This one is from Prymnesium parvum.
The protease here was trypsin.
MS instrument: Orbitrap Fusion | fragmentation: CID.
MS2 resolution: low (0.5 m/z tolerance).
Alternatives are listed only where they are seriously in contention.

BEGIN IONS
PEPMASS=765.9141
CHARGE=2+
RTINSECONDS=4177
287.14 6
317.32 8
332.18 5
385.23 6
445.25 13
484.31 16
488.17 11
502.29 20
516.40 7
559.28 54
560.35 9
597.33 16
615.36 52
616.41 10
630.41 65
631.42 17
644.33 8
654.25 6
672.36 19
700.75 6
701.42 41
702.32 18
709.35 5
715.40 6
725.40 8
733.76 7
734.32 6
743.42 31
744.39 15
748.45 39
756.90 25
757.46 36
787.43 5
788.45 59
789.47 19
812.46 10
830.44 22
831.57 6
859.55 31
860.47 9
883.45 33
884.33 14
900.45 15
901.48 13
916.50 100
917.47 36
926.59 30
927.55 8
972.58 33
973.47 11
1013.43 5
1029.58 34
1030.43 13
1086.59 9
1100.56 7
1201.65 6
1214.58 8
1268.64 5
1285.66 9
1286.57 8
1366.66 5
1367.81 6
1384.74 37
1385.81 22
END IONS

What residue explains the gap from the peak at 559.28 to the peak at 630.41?
The gap equals 71.13 and corresponds to alanine (A), which has a residue mass of 71.04.

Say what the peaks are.
317.32  y(3) +AVK
445.25  y(4) +Q
559.28  y(5) +N
630.41  y(6) +A
701.42  y(7) +A
788.45  y(8) +S
859.55  y(9) +A
916.50  y(10) +G
1029.58  y(11) +I
1100.56  y(12) +A
1201.65  y(13) +T
502.29  b(5)
615.36  b(6) +I
672.36  b(7) +G
743.42  b(8) +A
830.44  b(9) +S
972.58  b(11) +AA
1086.59  b(12) +N
1214.58  b(13) +Q
1285.66  b(14) +A
1384.74  b(15) +V
484.31  b(5)-H2O
597.33  b(6)-H2O
654.25  b(7)-H2O
725.40  b(8)-H2O
812.46  b(9)-H2O
883.45  b(10)-H2O
1268.64  b(14)-NH3
1366.66  b(15)-H2O
1367.81  b(15)-NH3
644.33  a(7)
715.40  a(8)
756.90  precursor-H2O++
560.35  y(5) 13C
616.41  b(6) 13C
631.42  y(6) 13C
702.32  y(7) 13C
744.39  b(8) 13C
789.47  y(8) 13C
831.57  b(9) 13C
860.47  y(9) 13C
884.33  b(10)-H2O 13C
917.47  y(10) 13C
973.47  b(11) 13C
1030.43  y(11) 13C
1286.57  b(14) 13C
1385.81  b(15) 13C

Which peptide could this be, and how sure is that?
#1 MVVTAIGASAANQAVK | 99%

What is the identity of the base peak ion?
Ion: y(10). m/z: 916.50. Corresponds to the last 10 residues (GASAANQAVK), charge 1+.